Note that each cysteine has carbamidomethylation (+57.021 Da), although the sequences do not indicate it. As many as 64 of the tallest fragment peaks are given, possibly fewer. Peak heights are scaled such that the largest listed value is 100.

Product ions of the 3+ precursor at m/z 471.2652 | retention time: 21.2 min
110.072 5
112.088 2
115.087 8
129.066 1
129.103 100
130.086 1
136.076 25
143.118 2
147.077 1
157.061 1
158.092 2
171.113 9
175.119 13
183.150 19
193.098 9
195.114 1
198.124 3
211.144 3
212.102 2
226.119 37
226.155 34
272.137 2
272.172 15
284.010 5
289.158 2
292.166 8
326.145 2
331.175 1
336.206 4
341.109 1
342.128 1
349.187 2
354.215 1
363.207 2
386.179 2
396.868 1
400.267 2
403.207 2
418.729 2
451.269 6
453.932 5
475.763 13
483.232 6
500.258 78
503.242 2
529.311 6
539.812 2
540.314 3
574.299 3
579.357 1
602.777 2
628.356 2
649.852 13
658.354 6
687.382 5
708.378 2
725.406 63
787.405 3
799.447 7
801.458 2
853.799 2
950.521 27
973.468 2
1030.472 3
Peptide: IGYKPQPKPNNR
Assignment confidence: almost certain
PTMs: none
Elemental formula: C63H102N20O17
Calculated mass: 1410.7732 Da
Precursor error: +0.4 ppm
Bond coverage: 9 of 11
Source protein: Anaphase-promoting complex subunit CDC26 (CDC26, Q8NHZ8)
Location: 65-76
Organism: Homo sapiens
Residues whose order the peaks leave open: P5-Q6
Peak labels:
110.072 5 ?
112.088 2 imm(R-NH3)
115.087 8 ?
129.066 1 ?
129.103 100 ?
130.086 1 ?
136.076 25 imm(Y)
143.118 2 a2
147.077 1 ?
157.061 1 ?
158.092 2 y1-NH3
171.113 9 b2
175.119 13 y1
183.150 19 ?
193.098 9 ?
195.114 1 ?
198.124 3 PQ-CO internal
211.144 3 ?
212.102 2 PN internal
226.119 37 PQ internal
226.155 34 KP internal
272.137 2 y2-NH3
272.172 15 ?
284.010 5 ?
289.158 2 ?
292.166 8 YK internal
326.145 2 PNN internal
331.175 1 ?
336.206 4 ?
341.109 1 ?
342.128 1 ?
349.187 2 GYK internal
354.215 1 KPQ internal
363.207 2 y6(2+)
386.179 2 y3-NH3
396.868 1 ?
400.267 2 ?
403.207 2 y3
418.729 2 ?
451.269 6 KPQP internal
453.932 5 ?
475.763 13 y8(2+)
483.232 6 y4-NH3
500.258 78 y4
503.242 2 ?
529.311 6 ?
539.812 2 y9(2+)
540.314 3 ?
574.299 3 ?
579.357 1 ?
602.777 2 ?
628.356 2 y5
649.852 13 y11(2+)
658.354 6 ?
687.382 5 b6
708.378 2 y6-NH3
725.406 63 y6
787.405 3 ?
799.447 7 ?
801.458 2 ?
853.799 2 ?
950.521 27 y8
973.468 2 ?
1030.472 3 ?

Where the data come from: The analysed material came from Homo sapiens. Cleaved with trypsin. Precursor fragmentation: HCD.